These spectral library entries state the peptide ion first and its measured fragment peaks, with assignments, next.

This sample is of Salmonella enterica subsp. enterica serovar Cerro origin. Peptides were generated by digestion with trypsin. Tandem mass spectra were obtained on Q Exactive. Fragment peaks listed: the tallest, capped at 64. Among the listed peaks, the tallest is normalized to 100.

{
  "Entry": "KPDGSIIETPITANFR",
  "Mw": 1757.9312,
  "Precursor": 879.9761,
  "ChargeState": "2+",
  "data": [[129.1023, 48], [136.0760, 34], [147.1132, 15], [175.1191, 59, "y1"], [185.1649, 81], [209.1285, 14, "b2-NH3"], [213.0871, 16, "int(PD)"], [213.1599, 52], [225.1709, 28], [226.1547, 39, "b2"], [228.1340, 13], [251.1501, 12], [270.1086, 28, "int(PDG)"], [284.1974, 35], [322.1884, 17, "y2"], [323.1702, 27, "b3-H2O"], [339.1305, 17], [341.1818, 39, "b3"], [357.1404, 33, "int(PDGS)"], [401.2138, 50], [442.2293, 18], [452.2142, 20], [470.2214, 28, "int(PDGSI)"], [485.2335, 23, "b5"], [570.3287, 28, "a6"], [580.3095, 19, "b6-H2O"], [583.3092, 16, "int(PDGSII)"], [598.3183, 46, "b6"], [608.3179, 15, "y5"], [643.3159, 34], [711.4012, 24, "b7"], [730.8926, 16], [731.3948, 16], [758.3445, 17], [815.9286, 12, "y15++"], [816.4247, 23, "y15++ isotope"], [818.4540, 90, "y7"], [840.4459, 17, "b8"], [846.0862, 14], [862.4577, 16], [864.4609, 13], [865.4566, 13], [870.9665, 45, "precursor-H2O++"], [871.4648, 85, "precursor-NH3++"], [875.4698, 13], [886.3950, 31], [887.4151, 12], [919.5043, 62, "y8"], [941.4988, 19, "b9"], [1001.4355, 17], [1048.5415, 86, "y9"], [1075.5179, 20], [1102.4624, 24], [1161.6276, 100, "y10"], [1265.5488, 15], [1274.7131, 24, "y11"], [1344.6888, 13], [1418.7662, 51, "y13"], [1516.7865, 15], [1533.7891, 29, "y14"], [1534.7772, 35], [1630.8438, 32, "y15"], [1631.8409, 40, "y15 isotope"], [1702.6669, 13]]
}
Match confidence: confident, 99%

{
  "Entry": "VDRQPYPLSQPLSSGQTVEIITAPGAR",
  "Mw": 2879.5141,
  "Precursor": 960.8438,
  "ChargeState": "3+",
  "data": [[199.1803, 41, "int(II-CO)"], [201.0875, 18], [201.1235, 8, "int(LS)"], [211.1447, 18, "int(PL)"], [227.1760, 23, "int(II)"], [280.1651, 13, "int(PLS-H2O)"], [294.1813, 14], [298.1761, 22, "int(PLS)"], [371.2012, 15, "b3"], [383.2053, 22, "y4-NH3"], [400.1808, 12], [400.2295, 74, "y4"], [426.2358, 8, "int(PLSQ)"], [471.2668, 46, "y5"], [499.2610, 24, "b4"], [556.3453, 16], [560.2811, 14], [570.2914, 8, "int(PLSSGQ)"], [572.3158, 60, "y6"], [583.7997, 13, "b10-H2O++"], [589.2854, 16], [599.8463, 54], [659.3522, 14], [685.4002, 64, "y7"], [727.4650, 13], [731.3898, 24], [759.3755, 96, "b6"], [772.4398, 17], [798.4850, 49, "y8"], [827.4306, 16], [843.4758, 22], [844.4931, 8], [899.4579, 13], [900.5643, 8], [927.5242, 87, "y9"], [929.5191, 13], [943.5172, 16], [952.4736, 13, "b8-NH3"], [969.5096, 25, "b8"], [972.5225, 48], [1012.5235, 8], [1026.5996, 51, "y10"], [1056.5406, 25, "b9"], [1126.5941, 14], [1127.6411, 52, "y11"], [1156.6127, 28, "a10"], [1184.6064, 100, "b10"], [1198.6963, 35], [1221.6224, 8], [1222.6379, 15], [1312.7041, 24, "y13"], [1313.7240, 20], [1394.7391, 18, "b12"], [1395.7635, 14], [1399.7416, 27, "y14"], [1400.7694, 18], [1486.7762, 38, "y15"], [1498.8203, 33], [1499.7845, 25], [1588.8287, 15], [1625.8806, 11], [1696.9307, 36, "y17"], [1697.9554, 22], [1698.9331, 8]]
}
Match confidence: confident, 99%

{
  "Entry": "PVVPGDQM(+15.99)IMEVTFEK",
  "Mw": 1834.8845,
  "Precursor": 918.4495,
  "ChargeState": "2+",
  "data": [[129.1026, 5, "y1-H2O"], [130.0864, 2, "y1-NH3"], [147.1128, 6, "y1"], [155.0809, 2, "int(PG)"], [169.1334, 47, "a2"], [175.1190, 3], [185.1649, 12], [197.1283, 100, "b2"], [199.1809, 3], [213.1595, 31], [221.1279, 2], [227.1750, 7], [258.1441, 8, "y2-H2O"], [270.1080, 10, "int(PGD)"], [270.1814, 2], [276.1548, 5, "y2"], [281.2214, 3], [287.1345, 2], [296.1967, 21, "b3"], [317.1927, 2], [326.2443, 18], [352.1624, 2], [355.2672, 2], [369.1773, 2, "int(VPGD)"], [370.1719, 2], [383.2669, 4], [398.1665, 7, "int(PGDQ)"], [423.2212, 8, "y3"], [480.2551, 6], [481.2050, 5], [524.2695, 12, "y4"], [545.2020, 6, "int(PGDQM(+15.99))"], [594.2893, 2], [623.3409, 7, "y5"], [650.3619, 5], [658.2855, 8, "int(PGDQM(+15.99)I)"], [738.8554, 18, "y13-CH4SO++"], [752.3789, 6, "y6"], [761.8479, 2, "y13-H2O++"], [770.8536, 54, "y13++"], [788.3882, 5, "y14-CH4SO++"], [789.3282, 5], [808.4281, 12], [820.3879, 5, "y14++"], [883.4196, 12, "y7"], [953.4490, 3], [971.4980, 7], [996.5004, 5, "y8"], [1017.4390, 9], [1028.5177, 15], [1079.5457, 2, "y9-CH4SO"], [1099.5573, 2], [1100.4915, 2], [1196.6034, 27], [1253.6267, 19], [1340.6580, 18], [1379.6659, 6], [1397.6837, 36], [1443.6383, 6, "y12"], [1476.7041, 27, "y13-CH4SO"], [1510.7761, 12], [1540.7018, 25, "y13"], [1575.7869, 2], [1623.8563, 5]]
}
Match confidence: confident, 99%

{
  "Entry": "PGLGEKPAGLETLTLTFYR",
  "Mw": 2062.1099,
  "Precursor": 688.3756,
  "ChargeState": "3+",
  "data": [[143.1180, 10, "int(GL-CO)"], [147.1126, 4], [155.0813, 36, "b2"], [157.1338, 9], [169.0971, 14, "int(PA)"], [171.1125, 8, "int(GL)"], [175.1189, 28, "y1"], [187.1442, 26, "int(TL-CO)"], [215.1390, 15, "int(TL)"], [217.1334, 8], [226.1186, 9, "int(PAG)"], [228.1345, 4, "int(GLG)"], [240.1339, 7], [245.1286, 8], [268.1653, 23, "b3"], [300.1542, 9, "int(LGE)"], [311.2062, 4], [321.1559, 15, "y2-NH3"], [325.1869, 9, "b4"], [338.1817, 9, "y2"], [339.2019, 8, "int(PAGL)"], [430.2549, 12], [446.7669, 15], [454.2290, 20, "b5"], [468.2349, 11], [485.2501, 18, "y3"], [502.2960, 10], [503.7918, 8], [511.2849, 12], [525.2852, 12, "b11++"], [561.8093, 4], [566.8044, 18, "b12-H2O++"], [575.8052, 14, "b12++"], [582.3235, 20, "b6"], [586.2978, 65, "y4"], [596.3417, 4], [603.3182, 9], [653.3626, 4], [699.3796, 56, "y5"], [703.8899, 4], [704.3967, 11], [716.4018, 8], [756.4029, 4], [762.4536, 10], [782.4145, 8, "y6-H2O"], [800.4288, 100, "y6"], [807.4279, 7, "b9"], [879.4700, 4], [891.4668, 4], [895.4996, 7, "y7-H2O"], [913.5137, 29, "y7"], [920.5192, 12, "b10"], [983.5321, 7, "y18++"], [1014.5695, 24, "y8"], [1015.5549, 19], [1049.5599, 15, "b11"], [1081.5601, 7], [1132.6119, 9], [1133.6006, 7], [1143.5969, 15, "y9"], [1144.6047, 17, "y9 isotope"], [1150.6099, 11, "b12"], [1463.7786, 4, "y13-H2O"], [1481.7983, 24, "y13"]]
}
Match confidence: confident, 99%

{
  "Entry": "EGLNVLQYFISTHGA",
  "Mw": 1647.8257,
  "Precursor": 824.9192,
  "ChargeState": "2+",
  "data": [[120.0810, 100, "immonium F"], [129.1026, 38], [130.0868, 20], [136.0760, 27, "immonium Y"], [147.1128, 35], [165.1024, 27], [171.1125, 21], [175.1193, 54], [183.1494, 18], [186.0880, 23], [186.1243, 17], [187.0711, 29, "b2"], [199.1808, 21], [201.1234, 23], [211.1446, 19], [214.1188, 18], [215.1390, 22], [223.1553, 23], [226.1181, 39], [228.1340, 35], [229.1183, 20], [242.1502, 26], [243.1339, 24], [251.1507, 22], [254.1507, 21], [282.1447, 16, "b3-H2O"], [283.1411, 19], [284.1354, 57, "y3"], [294.1801, 19], [299.1718, 22], [327.2009, 16, "int(LNV)"], [351.1657, 19], [353.1286, 17], [385.1837, 21, "y4"], [396.1873, 40, "b4-H2O"], [397.1721, 20, "b4-NH3"], [413.1953, 43], [450.2363, 18], [468.2479, 20], [472.2153, 55, "y5"], [495.2575, 54, "b5-H2O"], [496.2445, 26, "b5-NH3"], [513.2679, 19, "b5"], [567.2857, 17, "y6-H2O"], [585.2969, 26, "y6"], [635.3907, 20], [724.3992, 44], [732.3612, 34, "y7"], [734.4523, 23], [807.5225, 27], [883.4345, 20], [895.4291, 46, "y8"], [961.5653, 18], [1006.4709, 27, "y9-NH3"], [1023.4926, 25, "y9"], [1030.0692, 16], [1062.6288, 72], [1064.6316, 18], [1066.6074, 28], [1136.5709, 44, "y10"], [1175.7266, 22], [1176.7280, 29], [1180.6438, 17], [1222.6736, 36]]
}
Match confidence: confident, 99%